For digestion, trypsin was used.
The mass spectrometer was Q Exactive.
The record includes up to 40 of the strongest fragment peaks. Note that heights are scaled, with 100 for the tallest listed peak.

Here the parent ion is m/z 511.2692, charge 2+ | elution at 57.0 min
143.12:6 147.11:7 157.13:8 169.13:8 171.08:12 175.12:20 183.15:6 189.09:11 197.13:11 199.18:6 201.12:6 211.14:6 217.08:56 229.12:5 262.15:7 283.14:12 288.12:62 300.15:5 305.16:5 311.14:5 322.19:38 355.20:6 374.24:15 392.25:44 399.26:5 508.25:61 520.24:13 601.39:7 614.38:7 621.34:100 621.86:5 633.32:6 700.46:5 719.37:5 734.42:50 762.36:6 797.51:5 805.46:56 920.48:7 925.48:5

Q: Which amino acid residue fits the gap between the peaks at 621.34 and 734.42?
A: Delta = 113.08; match: leucine or isoleucine (L/I) (residue mass 113.08).

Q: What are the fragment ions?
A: 175.12 y1 +R, 322.19 y2 +F, 508.25 y4 +GE, 621.34 y5 +L, 734.42 y6 +L, 805.46 y7 +A, 920.48 y8 +D, 217.08 b2 +TD, 288.12 b3 +A, 305.16 y2-NH3, 189.09 a2, 300.15 internal DAL

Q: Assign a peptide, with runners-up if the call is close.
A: TDALLGEFR [99%]

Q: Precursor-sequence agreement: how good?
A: From the calculated m/z, 511.2693, an error of -0.2 ppm follows.

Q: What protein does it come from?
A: Dysferlin (DYSF, O75923), residues 294 to 302.

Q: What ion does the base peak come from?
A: At m/z 621.34 the ion is y5, which denotes the last 5 residues (LGEFR), charge 1+.

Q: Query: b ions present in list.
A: b2 and b3.